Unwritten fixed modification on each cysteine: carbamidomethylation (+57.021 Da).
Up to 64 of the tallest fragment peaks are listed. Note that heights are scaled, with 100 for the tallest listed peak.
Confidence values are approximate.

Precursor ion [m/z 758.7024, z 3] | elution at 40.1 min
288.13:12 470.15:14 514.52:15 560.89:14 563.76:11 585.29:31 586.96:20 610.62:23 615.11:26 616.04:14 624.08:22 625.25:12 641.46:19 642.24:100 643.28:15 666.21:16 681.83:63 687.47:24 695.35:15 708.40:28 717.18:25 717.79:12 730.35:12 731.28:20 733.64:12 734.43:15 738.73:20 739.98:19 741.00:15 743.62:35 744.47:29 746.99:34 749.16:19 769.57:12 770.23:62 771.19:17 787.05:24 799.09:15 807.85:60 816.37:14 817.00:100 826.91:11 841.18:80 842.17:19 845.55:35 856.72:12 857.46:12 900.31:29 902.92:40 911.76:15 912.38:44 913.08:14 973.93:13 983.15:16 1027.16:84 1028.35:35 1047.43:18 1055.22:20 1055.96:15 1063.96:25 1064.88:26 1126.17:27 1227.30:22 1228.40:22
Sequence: IGKTGGWSLFTVDAAQGDCYK (prob. 99%)
Mods: only the fixed ones; Elemental formula: C101H152N26O32S; Calculated monoisotopic mass: 2273.0787 Da
Ion assignments: y5 (642.24); b16^2 (817.00); y9 (1027.16); y7 (841.18); b13^2 (681.83); y6 (770.23); b16-H2O^2 (807.85); y8 (912.38); b18^2 (902.92); y9 M+1 (1028.35); b17^2 (845.55); y4 (585.29); b9 (900.31); b14-H2O^2 (708.40); y10 (1126.17); b20^2 (1064.88); b14^2 (717.18); y11 (1227.30); y5-H2O or b12^2 (624.08); y7 M+1 (842.17); b10 (1047.43); y6 M+1 (771.19); b19^2 (983.15); y5 M+1 (643.28); y3 (470.15); b19-H2O^2 (973.93); y10^2 (563.76)

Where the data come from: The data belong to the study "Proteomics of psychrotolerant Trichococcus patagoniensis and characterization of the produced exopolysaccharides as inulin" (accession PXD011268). Source species: Trichococcus patagoniensis. Experimental condition: strain: DSM 18806T; material: cells; treatment: growth at 30 °C; extract: French press lysate, in-gel tryptic digest; fraction: gel slice a. Peptides were produced with trypsin as the protease. Spectra were acquired by CID fragmentation; the instrument was LTQ Orbitrap. MS2 resolution: low (0.5 m/z tolerance).